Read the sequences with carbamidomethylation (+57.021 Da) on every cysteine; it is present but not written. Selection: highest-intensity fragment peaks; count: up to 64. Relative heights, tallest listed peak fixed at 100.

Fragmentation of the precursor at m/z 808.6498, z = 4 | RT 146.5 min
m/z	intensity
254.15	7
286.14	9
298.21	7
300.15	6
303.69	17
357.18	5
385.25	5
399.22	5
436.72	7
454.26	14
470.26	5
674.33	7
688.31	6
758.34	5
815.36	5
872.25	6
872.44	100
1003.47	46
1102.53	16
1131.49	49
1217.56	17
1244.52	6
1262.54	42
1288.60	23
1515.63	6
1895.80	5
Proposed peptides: {"IPGQPSDYSEGMIASLLALADVMPTGYHAAR": "strong, 90%"}
Modifications: none; Molecular formula: C142H223N37O45S2; Explained intensity: 84%; Bonds covered: 9 of 30; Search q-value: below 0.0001; Source protein: Zinc-dependent alcohol dehydrogenase family protein (IGS65_009140, A0AAX1K303); Observed mass: 3230.570 Da
Labelled peaks: 286.14: int(ADV); 298.21: int(LLA); 300.15: int(LAD); 385.25: int(IASL); 399.22: int(LADV); 436.72: y8 2+; 454.26: y4; 674.33: y6; 872.44: y8; 1003.47: y9; 1102.53: y10; 1131.49: b11; 1217.56: y11; 1244.52: b12-H2O; 1262.54: b12; 1288.60: y12

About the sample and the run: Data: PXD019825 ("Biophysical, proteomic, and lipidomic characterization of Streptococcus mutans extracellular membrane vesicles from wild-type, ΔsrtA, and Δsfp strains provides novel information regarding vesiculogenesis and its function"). The sample under study is from Streptococcus mutans serotype C. The digestion used trypsin. These spectra were measured on Q Exactive HF.